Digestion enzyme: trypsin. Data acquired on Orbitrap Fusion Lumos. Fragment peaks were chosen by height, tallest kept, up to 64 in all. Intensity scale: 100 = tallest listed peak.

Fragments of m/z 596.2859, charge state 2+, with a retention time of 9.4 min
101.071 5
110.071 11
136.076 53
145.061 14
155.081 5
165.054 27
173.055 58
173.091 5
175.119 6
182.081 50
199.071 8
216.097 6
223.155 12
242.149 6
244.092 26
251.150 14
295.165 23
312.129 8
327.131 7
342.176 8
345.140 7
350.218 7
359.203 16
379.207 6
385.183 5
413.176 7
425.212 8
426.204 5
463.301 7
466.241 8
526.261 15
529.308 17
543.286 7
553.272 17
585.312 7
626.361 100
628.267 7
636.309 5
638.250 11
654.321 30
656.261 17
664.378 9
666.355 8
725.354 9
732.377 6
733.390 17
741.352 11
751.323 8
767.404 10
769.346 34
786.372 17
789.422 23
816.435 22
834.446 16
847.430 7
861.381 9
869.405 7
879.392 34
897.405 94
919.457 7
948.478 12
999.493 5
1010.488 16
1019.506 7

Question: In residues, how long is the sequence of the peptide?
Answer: 11 residues in total.

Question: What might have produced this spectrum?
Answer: DGATSSHLQIY
Assignment confidence: secure, 99%

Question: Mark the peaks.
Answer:
101.071	Q immonium
110.071	H immonium
136.076	Y immonium
145.061	a2
155.081	internal-AT-H2O
173.055	b2
173.091	internal-AT
182.081	y1
216.097	a3
242.149	internal-LQ
244.092	b3
295.165	y2
312.129	internal-SSH
327.131	b4-H2O
345.140	b4
379.207	internal-HLQ
413.176	internal-TSSH
425.212	internal-SSHL
466.241	internal-SHLQ
628.267	a7
638.250	b7-H2O
656.261	b7
741.352	a8
769.346	b8
847.430	y7
869.405	a9
879.392	b9-H2O
897.405	b9
948.478	y8
1010.488	b10
1019.506	y9
Probably co-isolated: HIVLSGGSTM[+15.9949]YPGLPSR, 3+, precursor 596.64. Ions: y1 175.119, b2 251.150, b3 350.218, y3 359.203, b4 463.301, y5 529.308, y6 626.361, b7 664.378, y7 789.422, b10 999.493